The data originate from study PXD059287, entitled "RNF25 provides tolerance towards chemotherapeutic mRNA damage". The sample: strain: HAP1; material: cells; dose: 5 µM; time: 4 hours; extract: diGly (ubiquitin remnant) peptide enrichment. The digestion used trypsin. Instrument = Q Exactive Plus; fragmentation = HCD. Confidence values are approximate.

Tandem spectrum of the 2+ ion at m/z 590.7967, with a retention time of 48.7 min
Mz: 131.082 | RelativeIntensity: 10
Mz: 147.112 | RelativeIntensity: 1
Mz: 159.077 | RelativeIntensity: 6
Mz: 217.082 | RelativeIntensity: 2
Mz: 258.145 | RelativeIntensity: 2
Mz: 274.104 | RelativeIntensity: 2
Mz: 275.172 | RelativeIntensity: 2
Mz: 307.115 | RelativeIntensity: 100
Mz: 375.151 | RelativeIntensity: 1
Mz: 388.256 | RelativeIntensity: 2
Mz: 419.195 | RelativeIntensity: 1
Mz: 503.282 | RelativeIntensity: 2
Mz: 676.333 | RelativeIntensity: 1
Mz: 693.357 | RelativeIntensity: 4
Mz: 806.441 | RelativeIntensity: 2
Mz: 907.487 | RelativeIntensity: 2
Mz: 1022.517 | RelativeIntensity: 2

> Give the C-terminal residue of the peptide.
Lysine (K).

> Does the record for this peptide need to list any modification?
Yes. To report: oxidation to kynurenine on W6.

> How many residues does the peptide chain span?
Peptide length = 10 residues.

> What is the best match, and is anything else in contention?
SADTLW(+3.99)DIQK
Confidence in the match: very likely, 90%

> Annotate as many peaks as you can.
131.082 → a2
147.112 → y1
159.077 → b2
258.145 → y2-NH3
274.104 → b3
275.172 → y2
375.151 → b4
388.256 → y3
419.195 → int. LW(+3.99)D
503.282 → y4
676.333 → y5-NH3
693.357 → y5
806.441 → y6
907.487 → y7
1022.517 → y8

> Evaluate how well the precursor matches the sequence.
Theory gives m/z 590.7959; the error is then +1.4 ppm.

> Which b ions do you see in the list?
b2, b3 and b4.